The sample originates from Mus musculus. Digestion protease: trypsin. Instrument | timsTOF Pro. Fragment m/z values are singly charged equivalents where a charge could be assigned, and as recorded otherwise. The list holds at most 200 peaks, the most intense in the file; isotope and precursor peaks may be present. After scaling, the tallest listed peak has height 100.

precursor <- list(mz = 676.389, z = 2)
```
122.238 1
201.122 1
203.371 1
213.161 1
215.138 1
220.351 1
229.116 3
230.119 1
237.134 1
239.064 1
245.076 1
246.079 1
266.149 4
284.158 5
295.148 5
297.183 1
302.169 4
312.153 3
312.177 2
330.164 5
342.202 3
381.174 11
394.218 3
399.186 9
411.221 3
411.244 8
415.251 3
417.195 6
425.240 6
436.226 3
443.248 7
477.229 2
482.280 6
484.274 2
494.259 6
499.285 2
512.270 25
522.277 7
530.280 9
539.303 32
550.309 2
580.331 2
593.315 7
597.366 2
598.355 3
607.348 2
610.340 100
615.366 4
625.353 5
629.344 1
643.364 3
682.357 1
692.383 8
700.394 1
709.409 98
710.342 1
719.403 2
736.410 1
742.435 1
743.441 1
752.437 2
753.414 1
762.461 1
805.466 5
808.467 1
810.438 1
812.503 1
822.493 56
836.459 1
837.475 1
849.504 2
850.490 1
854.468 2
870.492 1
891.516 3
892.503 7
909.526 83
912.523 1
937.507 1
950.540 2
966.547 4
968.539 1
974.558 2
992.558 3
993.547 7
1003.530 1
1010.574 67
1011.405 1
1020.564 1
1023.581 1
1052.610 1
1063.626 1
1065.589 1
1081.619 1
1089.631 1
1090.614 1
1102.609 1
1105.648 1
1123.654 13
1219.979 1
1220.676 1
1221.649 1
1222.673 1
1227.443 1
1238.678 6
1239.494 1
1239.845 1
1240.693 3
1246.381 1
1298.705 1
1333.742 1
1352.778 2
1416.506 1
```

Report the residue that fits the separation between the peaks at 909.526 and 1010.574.
Gap: 101.048 | Match: threonine (T) | Residue mass: 101.048

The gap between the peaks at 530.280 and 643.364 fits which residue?
The residue mass of leucine or isoleucine (L/I) is 113.084, which matches the gap of 113.084.

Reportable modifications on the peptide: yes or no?
Nope.

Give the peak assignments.
312.177 = y2+ +HR; 411.244 = y3+ +V; 482.280 = y4+ +A; 539.303 = y5+ +G; 610.340 = y6+ +A; 709.409 = y7+ +V; 822.493 = y8+ +L; 909.526 = y9+ +S; 1010.574 = y10+ +T; 1123.654 = y11+ +I; 1238.678 = y12+ +D; 229.116 = b2+ +ID; 342.202 = b3+ +I; 443.248 = b4+ +T; 530.280 = b5+ +S; 643.364 = b6+ +L; 742.435 = b7+ +V; 870.492 = b9+ +AG; 295.148 = y2-NH3+; 394.218 = y3-NH3+; 522.277 = y5-NH3+; 593.315 = y6-NH3+; 692.383 = y7-NH3+; 805.466 = y8-NH3+; 891.516 = y9-H2O+; 892.503 = y9-NH3+; 992.558 = y10-H2O+; 993.547 = y10-NH3+; 1105.648 = y11-H2O+; 1220.676 = y12-H2O+; 1221.649 = y12-NH3+; 425.240 = b4-H2O+; 512.270 = b5-H2O+; 625.353 = b6-H2O+; 580.331 = b12-H2O++; 201.122 = a2+; 415.251 = a4+; 615.366 = a6+; 213.161 = internal LV; 215.138 = internal IT; 237.134 = internal VH; 284.158 = internal ITS-H2O; 302.169 = internal ITS; 312.153 = internal DIT-H2O; 330.164 = internal DIT; 417.195 = internal DITS; 230.119 = b2+ isotope

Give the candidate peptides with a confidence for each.
IDITSLVAGAVHR (99%)